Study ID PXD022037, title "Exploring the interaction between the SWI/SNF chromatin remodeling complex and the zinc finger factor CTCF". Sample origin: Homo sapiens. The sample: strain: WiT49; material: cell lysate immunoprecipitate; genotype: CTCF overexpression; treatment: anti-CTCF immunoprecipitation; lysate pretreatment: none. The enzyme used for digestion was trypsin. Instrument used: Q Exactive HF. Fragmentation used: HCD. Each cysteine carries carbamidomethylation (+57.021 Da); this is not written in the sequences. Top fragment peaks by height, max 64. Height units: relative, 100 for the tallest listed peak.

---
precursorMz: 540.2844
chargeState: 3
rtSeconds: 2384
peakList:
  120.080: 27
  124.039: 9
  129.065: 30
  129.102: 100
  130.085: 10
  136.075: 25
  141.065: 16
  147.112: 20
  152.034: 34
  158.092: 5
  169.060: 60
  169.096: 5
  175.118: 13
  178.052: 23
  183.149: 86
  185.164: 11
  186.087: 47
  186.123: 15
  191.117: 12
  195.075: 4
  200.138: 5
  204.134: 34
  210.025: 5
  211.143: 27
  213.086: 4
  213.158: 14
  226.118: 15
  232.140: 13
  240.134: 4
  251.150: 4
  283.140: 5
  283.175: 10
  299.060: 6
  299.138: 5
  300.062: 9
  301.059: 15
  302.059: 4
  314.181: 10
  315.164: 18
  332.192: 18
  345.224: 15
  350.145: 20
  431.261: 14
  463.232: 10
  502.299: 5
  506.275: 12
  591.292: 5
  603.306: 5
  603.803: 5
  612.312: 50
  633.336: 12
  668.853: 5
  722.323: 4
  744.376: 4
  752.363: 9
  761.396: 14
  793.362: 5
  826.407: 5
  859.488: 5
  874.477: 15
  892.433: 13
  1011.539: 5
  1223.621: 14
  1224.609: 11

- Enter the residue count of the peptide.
  It has 15 residues.

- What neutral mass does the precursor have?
  1617.831 Da, which is the difference m/z − 1.00728 multiplied by 3.

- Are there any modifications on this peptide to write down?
  No reportable modification.

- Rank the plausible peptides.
  GQPLPDHLQMAVQGK
P(correct): 99%
Also possible: nothing close

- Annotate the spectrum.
  147.112: y1+
204.134: y2+
332.192: y3+
431.261: y4+
502.299: y5+
633.336: y6+
761.396: y7+
874.477: y8+
1011.539: y9+
506.275: y9++
1223.621: y11+
612.312: y11++
668.853: y12++
186.087: b2+
283.140: b3+
129.102: y1-H2O+
130.085: y1-NH3+
186.123: y2-H2O+
314.181: y3-H2O+
315.164: y3-NH3+
744.376: y7-NH3+
603.306: y11-H2O++
603.803: y11-NH3++
169.060: b2-NH3+
158.092: a2+
350.145: internal PDH
463.232: internal LPDH
722.323: internal PDHLQM